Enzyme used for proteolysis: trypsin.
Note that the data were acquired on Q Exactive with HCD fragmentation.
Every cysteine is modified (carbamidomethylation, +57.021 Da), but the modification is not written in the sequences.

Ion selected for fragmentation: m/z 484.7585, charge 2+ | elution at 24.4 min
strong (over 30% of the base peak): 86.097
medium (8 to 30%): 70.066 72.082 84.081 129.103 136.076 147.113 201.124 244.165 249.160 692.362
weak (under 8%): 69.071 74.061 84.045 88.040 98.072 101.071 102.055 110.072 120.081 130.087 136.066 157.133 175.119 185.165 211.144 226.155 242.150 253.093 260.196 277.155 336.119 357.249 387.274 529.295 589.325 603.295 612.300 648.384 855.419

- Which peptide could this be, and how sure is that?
  IYYGDLPK 99%

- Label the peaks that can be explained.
  - y1, 147.11
- y2, 244.17
- y3, 357.25
- y5, 529.30
- y6, 692.36
- y7, 855.42
- b2, 277.16
- y1-H2O, 129.10
- y1-NH3, 130.09
- y2-H2O, 226.16
- a2, 249.16
- int. LP, 211.14
- int. YGD, 336.12
- immonium P, 70.07
- immonium K-NH3, 84.08
- immonium L/I, 86.10
- immonium D, 88.04
- immonium Y, 136.08

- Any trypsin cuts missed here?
  There are none.

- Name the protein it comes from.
  Bacterial Ig domain-containing protein (ANACAC_02951, B0MHI9, Anaerostipes caccae), residues 401 to 408.